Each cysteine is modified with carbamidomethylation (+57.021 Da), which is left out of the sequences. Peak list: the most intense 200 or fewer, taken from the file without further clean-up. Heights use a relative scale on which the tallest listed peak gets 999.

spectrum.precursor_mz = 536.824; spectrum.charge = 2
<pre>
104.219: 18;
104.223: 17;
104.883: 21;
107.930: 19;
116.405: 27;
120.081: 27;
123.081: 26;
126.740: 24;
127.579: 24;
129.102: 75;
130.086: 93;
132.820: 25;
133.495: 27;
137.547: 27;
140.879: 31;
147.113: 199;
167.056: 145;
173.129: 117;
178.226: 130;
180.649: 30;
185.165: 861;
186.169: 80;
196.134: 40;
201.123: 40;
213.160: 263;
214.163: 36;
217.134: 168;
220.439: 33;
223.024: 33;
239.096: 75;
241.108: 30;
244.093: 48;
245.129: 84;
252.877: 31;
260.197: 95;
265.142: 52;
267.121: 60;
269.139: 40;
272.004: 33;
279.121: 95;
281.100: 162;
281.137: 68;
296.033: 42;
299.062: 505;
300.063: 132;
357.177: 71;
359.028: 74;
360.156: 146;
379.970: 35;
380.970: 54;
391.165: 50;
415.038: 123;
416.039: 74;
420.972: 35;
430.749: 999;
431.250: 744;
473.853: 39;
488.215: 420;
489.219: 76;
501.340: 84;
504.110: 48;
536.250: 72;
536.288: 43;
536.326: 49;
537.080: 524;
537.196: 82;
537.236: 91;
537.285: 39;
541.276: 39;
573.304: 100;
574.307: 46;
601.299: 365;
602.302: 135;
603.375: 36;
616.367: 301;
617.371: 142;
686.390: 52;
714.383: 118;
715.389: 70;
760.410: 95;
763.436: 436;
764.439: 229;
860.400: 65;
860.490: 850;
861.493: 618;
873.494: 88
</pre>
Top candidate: IVPFDQIIK
Chance of being right: 0.99
Lower-ranked matches: none
Chemical formula: C52H85N11O13
Monoisotopic mass: 1071.6328 Da
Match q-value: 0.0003
What each peak is: 120.081 -> Imm-F, 129.102 -> y1-H2O, 130.086 -> y1-NH3, 147.113 -> y1, 185.165 -> a2, 186.169 -> a2 13C, 213.160 -> b2, 214.163 -> b2 13C, 217.134 -> int PF-CO, 244.093 -> int DQ, 245.129 -> int PF, 260.197 -> y2, 357.177 -> int DQI, 360.156 -> int PFD, 391.165 -> int FDQ, 430.749 -> y7++, 431.250 -> y7++ 13C, 488.215 -> int PFDQ, 489.219 -> int PFDQ 13C, 501.340 -> y4, 601.299 -> int PFDQI, 602.302 -> int PFDQI 13C, 616.367 -> y5, 617.371 -> y5 13C, 714.383 -> int PFDQII, 715.389 -> int PFDQII 13C, 763.436 -> y6, 764.439 -> y6 13C, 860.490 -> y7, 861.493 -> y7 13C

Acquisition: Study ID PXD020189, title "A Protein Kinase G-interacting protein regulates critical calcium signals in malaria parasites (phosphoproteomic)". Organism(s): Plasmodium berghei ANKA. The peptides come from proteins digested with trypsin. Acquisition was done on Orbitrap Fusion Lumos.